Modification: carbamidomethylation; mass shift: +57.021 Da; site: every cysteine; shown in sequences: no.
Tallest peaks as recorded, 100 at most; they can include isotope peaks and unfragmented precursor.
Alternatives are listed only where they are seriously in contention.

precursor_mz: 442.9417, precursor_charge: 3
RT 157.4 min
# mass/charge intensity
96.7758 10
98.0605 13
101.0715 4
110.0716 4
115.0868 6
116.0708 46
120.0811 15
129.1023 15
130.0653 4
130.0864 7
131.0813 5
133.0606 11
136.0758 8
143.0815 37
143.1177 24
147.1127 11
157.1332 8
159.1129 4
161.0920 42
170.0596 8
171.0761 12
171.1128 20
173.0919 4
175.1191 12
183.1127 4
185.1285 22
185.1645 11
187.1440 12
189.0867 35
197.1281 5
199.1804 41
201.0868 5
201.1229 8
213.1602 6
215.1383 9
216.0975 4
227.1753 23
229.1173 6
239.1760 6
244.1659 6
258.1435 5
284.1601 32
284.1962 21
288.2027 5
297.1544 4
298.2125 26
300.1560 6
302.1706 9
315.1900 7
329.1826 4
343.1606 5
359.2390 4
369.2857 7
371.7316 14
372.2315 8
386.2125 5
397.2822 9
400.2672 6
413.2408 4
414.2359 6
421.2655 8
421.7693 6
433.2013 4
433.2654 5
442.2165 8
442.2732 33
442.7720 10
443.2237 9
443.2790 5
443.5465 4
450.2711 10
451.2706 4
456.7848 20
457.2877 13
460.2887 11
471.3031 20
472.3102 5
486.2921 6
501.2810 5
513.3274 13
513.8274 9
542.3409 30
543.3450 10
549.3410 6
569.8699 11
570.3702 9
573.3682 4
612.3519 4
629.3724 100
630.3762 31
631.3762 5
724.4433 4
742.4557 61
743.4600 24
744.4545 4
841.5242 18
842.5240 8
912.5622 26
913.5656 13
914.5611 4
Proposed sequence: STLIAVLSAARPK (confidence 0.99)
Modifications: none
Molecular formula: C59H107N17O17
Intensity explained: 74%
Cleavages seen: 11 of 12
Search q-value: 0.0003
Peak labels: y1+ at 147.1127, y2+ at 244.1659, y3+ at 400.2672, y4+ at 471.3031, y5+ at 542.3409, y6+ at 629.3724, y6++ at 315.1900, y7+ at 742.4557, y7++ at 371.7316, y8+ at 841.5242, y8++ at 421.2655, y9+ at 912.5622, y9++ at 456.7848, y10++ at 513.3274, y11++ at 569.8699, b2+ at 189.0867, b3+ at 302.1706, b5+ at 486.2921, y1-H2O+ at 129.1023, y1-NH3+ at 130.0864, y6-NH3+ at 612.3519, y7-H2O+ at 724.4433, b2-H2O+ at 171.0761, b3-H2O+ at 284.1601, a2+ at 161.0920, internal AA-CO at 115.0868, internal AA at 143.0815, internal AV-CO at 143.1177, internal IA-CO at 157.1332, internal AV at 171.1128, internal LS-H2O at 183.1127, internal IA at 185.1285, internal VL-CO at 185.1645, internal TL-CO at 187.1440, internal TL-H2O at 197.1281, internal LI-CO at 199.1804, internal LS at 201.1229, internal VL at 213.1602, internal TL at 215.1383, internal LI at 227.1753, internal IAV at 284.1962, internal LIA at 298.2125, internal SAAR at 386.2125, internal LIAV at 397.2822, y7++ iso1 at 372.2315, y8++ iso1 at 421.7693, y9++ iso1 at 457.2877, y4+ iso1 at 472.3102, y10++ iso1 at 513.8274, y5+ iso1 at 543.3450, y11++ iso1 at 570.3702, y6+ iso1 at 630.3762, y6+ iso2 at 631.3762, y7+ iso1 at 743.4600, y8+ iso1 at 842.5240, y9+ iso1 at 913.5656, y9+ iso2 at 914.5611

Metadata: The sample: organism: Synechococcus; treatment: cyanophage infection. Peptides were generated by digestion with trypsin. Note that the data were acquired on Q Exactive with HCD fragmentation.